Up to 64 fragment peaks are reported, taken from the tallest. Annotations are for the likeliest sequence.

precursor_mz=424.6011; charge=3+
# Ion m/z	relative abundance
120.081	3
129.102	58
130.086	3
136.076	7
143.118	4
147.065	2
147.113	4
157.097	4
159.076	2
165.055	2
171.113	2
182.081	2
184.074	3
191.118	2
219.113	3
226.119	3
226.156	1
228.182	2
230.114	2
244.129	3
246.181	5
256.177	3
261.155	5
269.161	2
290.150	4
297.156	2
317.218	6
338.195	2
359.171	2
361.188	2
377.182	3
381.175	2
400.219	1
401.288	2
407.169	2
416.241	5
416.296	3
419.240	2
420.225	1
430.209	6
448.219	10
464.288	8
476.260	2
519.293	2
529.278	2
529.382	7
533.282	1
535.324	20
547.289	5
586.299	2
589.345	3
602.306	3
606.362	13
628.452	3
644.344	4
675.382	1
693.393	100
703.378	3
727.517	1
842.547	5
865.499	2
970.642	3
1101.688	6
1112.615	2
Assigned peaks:
147.11 y1
416.30 y3
529.38 y4
628.45 y5
727.52 y6
842.55 y7
970.64 y8
1101.69 y9
171.11 b2
644.34 b6
129.10 y1-H2O
130.09 y1-NH3
143.12 a2
Candidate peptides: {"AVMKDVVLIRK": "very likely, 90%"}
Mods: none; Explained intensity: 28%; Backbone bonds with an ion: 8 of 10; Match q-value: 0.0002; From protein: DNA-directed RNA polymerase I subunit RPA1 (POLR1A, O95602); Residues: 330-340; Taxon: Homo sapiens; Neutral mass: 1270.781 Da; Order not shown by the fragments: A1-V2, I9-R10
Another precursor seems to contribute: GVSAAFAVK, charge 2, m/z 425.25; its peaks: b2 157.10, b3 244.13, y2 246.18, y3 317.22, y4 464.29, y5 535.32, y6 606.36, y7 693.39, b8 703.38

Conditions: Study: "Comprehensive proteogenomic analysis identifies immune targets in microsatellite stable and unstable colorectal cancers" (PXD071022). Organism of origin: Homo sapiens. Data were acquired on peptides that had not been treated with a protease. The spectra were recorded on Orbitrap Ascend.